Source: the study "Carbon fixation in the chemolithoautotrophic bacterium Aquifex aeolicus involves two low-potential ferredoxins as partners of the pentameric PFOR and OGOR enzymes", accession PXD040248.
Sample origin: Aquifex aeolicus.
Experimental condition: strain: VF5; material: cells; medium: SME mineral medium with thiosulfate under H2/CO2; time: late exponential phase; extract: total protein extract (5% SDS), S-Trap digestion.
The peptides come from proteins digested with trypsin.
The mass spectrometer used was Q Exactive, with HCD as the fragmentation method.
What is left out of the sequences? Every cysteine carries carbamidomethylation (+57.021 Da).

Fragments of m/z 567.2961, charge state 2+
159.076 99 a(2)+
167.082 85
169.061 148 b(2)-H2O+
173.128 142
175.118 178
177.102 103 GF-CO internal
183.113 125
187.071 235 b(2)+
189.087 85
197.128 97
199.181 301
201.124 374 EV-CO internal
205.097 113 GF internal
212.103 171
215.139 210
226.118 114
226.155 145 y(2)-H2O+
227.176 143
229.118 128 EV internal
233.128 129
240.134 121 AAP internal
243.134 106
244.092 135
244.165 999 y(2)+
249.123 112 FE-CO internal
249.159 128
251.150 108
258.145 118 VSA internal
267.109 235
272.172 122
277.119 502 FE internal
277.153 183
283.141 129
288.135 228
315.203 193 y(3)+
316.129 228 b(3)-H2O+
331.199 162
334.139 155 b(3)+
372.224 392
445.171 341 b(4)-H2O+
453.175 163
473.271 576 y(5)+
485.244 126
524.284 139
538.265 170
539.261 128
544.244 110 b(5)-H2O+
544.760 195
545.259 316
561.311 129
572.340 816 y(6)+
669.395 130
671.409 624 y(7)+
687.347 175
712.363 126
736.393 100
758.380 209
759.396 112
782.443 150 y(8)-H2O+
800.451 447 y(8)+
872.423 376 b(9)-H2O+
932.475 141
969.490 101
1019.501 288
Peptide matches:
#1 EGFEVVSAAPK 99%
Modifications: none
Formula: C51H80N12O17
Theoretical neutral mass: 1132.5764 Da
Precursor mass error: +1.1 ppm
Explained intensity: 53%
Protein match: Protease I (pfpI, O66869)
Residues: 27-37
Protein's organism: Aquifex aeolicus
Specificity: one end was not made by the enzyme